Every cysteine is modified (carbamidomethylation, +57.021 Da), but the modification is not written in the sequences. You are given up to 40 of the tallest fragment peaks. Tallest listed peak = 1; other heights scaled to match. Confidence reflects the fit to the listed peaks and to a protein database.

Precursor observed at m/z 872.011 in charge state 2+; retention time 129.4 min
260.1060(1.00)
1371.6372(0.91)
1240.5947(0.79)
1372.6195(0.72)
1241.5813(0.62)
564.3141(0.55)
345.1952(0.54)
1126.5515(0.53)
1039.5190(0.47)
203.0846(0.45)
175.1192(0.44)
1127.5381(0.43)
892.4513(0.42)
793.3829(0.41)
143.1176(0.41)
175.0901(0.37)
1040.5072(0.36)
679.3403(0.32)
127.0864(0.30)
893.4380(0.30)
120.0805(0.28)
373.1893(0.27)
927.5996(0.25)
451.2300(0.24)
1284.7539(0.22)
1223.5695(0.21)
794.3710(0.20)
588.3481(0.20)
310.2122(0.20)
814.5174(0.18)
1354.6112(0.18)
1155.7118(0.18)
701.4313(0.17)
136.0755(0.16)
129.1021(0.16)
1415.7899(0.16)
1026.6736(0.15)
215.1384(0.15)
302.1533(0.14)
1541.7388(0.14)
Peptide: LTLMEEVLLLGLKDR (high, 99%)
Calculated mass: 1742.0012 Da; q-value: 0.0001; Protein: Golgi phosphoprotein 3 (Golph3, Q9CRA5); Position in protein: 60-74; Order taken from the database: L1-T2, G11-D14
Explained peaks:
y1	175.1192
y5	588.3481
y6	701.4313
y7	814.5174
y8	927.5996
y9	1026.6736
y10	1155.7118
y11	1284.7539
y12	1415.7899
b2	215.1384
b3-H2O	310.2122

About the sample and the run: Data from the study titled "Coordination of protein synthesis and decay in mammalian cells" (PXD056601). Sampled organism(s): Mus musculus. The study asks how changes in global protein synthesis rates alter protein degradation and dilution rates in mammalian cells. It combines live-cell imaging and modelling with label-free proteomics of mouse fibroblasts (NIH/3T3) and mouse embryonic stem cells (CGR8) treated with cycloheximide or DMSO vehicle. For digestion, trypsin was used. The measurements used Orbitrap Exploris 480 as the mass spectrometer and HCD for fragmentation.